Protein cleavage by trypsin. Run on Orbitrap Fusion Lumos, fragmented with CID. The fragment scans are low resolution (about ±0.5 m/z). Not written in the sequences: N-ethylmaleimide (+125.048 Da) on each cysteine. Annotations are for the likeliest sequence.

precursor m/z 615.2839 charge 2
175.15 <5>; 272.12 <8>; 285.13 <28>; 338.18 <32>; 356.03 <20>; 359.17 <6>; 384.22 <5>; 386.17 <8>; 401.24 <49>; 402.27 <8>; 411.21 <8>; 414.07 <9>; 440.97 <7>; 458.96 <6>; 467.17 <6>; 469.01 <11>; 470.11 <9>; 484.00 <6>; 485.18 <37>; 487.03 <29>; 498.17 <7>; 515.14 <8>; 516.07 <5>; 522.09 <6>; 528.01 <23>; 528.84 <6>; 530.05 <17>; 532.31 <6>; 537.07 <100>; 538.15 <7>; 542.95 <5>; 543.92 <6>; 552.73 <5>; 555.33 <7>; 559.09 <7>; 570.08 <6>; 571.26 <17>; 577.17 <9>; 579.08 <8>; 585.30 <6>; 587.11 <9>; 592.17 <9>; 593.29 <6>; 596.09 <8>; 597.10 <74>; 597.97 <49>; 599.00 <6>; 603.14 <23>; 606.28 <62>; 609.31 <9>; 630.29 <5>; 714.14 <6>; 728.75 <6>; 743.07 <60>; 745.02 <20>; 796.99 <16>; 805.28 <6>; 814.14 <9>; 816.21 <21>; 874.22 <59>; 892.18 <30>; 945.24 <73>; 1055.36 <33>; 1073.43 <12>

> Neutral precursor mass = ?
Computed: 1228.553 Da. Method: (m/z − 1.00728) × 2.

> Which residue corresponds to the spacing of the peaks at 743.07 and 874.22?
Gap: 131.15 | Match: methionine (M) | Residue mass: 131.04

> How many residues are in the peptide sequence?
10 amino acid residues.

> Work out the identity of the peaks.
537.07 is y8²⁺, 597.10 is y4-NH3, 945.24 is y7, 606.28 is parent-H2O²⁺, 743.07 is y5, 874.22 is y6, 485.18 is y3, 1055.36 is b9, 338.18 is y2, 892.18 is b8, 487.03 is b5, 285.13 is b3, 745.02 is b7, 356.03 is b4, 1073.43 is y8, 469.01 is b5-H2O, 587.11 is y9²⁺, 596.09 is y4-H2O, 467.17 is y3-H2O, 175.15 is y1

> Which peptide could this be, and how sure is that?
{"GVQAMEEFYR": "very strong, 99%"}

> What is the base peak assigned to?
That peak, m/z 537.07, is y8²⁺: the last 8 residues (QAMEEFYR), charge 2+.

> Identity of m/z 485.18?
m/z: 485.18 | Ion: y3 | Description: the last 3 residues (FYR), charge 1+

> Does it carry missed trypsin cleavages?
No missed sites.